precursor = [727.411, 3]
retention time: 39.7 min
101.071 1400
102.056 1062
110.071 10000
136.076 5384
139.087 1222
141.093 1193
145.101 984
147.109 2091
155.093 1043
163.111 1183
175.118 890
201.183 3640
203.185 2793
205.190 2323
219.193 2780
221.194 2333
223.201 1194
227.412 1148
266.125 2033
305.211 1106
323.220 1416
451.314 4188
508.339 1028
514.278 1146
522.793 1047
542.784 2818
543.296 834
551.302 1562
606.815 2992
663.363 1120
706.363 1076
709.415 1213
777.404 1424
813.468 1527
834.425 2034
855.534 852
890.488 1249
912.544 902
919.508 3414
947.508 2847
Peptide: [iTRAQ8plex]-TNE[Carbamidomethyl]QIHQLVAAYK[iTRAQ8plex]
Certainty: moderate
Observed mass: 2179.211 Da
Matched peaks: {"110.071": "imm H", "136.076": "imm Y", "451.314": "y1", "919.508": "a5", "606.815": "b7++", "947.508": "b5", "542.784": "b6++", "834.425": "b4", "266.125": "int. HQ", "101.071": "imm Q", "663.363": "b8++", "305.211": "whole tag", "706.363": "b3", "855.534": "y5"}

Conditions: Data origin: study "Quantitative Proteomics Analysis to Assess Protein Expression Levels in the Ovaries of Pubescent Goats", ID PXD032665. The sample analysed here came from Capra hircus. The sample: strain: Anhui white goat; material: ovary; itraq mix: prepubertal and pubertal ovaries. Protease used: trypsin. Acquisition was done on Q Exactive HF.